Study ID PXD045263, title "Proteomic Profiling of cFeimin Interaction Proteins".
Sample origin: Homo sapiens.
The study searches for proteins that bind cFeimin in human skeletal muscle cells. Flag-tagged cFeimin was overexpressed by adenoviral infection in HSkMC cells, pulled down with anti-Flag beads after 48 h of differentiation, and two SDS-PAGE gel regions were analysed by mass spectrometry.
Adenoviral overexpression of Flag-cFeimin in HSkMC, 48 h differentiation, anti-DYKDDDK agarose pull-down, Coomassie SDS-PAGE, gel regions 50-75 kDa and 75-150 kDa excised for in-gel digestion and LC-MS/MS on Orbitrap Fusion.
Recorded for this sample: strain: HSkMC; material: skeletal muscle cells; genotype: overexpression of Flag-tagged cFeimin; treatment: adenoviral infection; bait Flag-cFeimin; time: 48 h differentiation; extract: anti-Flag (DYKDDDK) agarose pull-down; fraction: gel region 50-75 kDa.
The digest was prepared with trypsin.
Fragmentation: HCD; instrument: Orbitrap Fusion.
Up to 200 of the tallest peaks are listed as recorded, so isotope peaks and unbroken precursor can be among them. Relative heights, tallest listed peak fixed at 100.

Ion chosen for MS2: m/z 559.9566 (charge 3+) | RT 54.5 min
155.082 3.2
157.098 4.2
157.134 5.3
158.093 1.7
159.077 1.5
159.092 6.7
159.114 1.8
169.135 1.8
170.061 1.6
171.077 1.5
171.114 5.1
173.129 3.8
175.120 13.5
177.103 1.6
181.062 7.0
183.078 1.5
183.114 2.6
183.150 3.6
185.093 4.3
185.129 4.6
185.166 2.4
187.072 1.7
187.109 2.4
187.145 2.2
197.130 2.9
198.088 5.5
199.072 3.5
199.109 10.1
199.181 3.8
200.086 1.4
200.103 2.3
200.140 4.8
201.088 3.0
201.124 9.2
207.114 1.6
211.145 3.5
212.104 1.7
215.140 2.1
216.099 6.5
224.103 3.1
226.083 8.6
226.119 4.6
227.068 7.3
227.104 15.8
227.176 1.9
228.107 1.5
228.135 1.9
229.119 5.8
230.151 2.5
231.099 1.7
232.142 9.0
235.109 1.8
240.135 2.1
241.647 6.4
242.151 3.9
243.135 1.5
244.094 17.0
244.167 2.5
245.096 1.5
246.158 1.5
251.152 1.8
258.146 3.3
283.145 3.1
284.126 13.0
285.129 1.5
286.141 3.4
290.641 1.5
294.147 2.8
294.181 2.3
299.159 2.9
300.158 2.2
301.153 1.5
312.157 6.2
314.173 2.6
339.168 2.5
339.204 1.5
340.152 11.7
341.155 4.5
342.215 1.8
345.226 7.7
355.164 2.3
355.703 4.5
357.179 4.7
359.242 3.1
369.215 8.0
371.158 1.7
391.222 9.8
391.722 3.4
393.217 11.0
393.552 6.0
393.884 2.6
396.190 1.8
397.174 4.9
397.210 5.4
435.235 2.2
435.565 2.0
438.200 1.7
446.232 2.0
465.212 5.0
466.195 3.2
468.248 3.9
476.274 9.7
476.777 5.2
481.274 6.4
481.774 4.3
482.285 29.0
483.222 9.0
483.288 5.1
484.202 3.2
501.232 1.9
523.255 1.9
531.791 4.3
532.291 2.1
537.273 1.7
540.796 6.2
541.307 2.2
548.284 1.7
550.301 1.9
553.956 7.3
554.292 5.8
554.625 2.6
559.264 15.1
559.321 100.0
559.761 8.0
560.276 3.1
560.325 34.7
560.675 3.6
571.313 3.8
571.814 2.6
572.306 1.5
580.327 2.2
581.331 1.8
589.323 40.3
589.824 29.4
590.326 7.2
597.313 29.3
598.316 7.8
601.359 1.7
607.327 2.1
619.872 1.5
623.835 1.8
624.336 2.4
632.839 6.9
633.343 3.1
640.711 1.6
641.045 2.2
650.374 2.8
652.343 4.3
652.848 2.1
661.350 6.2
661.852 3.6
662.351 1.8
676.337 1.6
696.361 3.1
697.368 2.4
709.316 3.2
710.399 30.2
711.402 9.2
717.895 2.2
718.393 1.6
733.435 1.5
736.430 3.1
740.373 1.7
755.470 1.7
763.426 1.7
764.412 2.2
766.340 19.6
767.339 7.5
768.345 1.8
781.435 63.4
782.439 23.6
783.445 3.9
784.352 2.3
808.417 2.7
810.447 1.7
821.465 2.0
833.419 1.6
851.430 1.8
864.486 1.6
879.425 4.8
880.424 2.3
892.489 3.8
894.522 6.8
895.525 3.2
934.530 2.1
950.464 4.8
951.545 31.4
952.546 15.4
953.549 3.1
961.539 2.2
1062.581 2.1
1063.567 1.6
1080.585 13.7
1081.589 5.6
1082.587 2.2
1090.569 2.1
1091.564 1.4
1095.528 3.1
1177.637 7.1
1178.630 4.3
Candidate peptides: unidentified
Observed mass: 1676.848 Da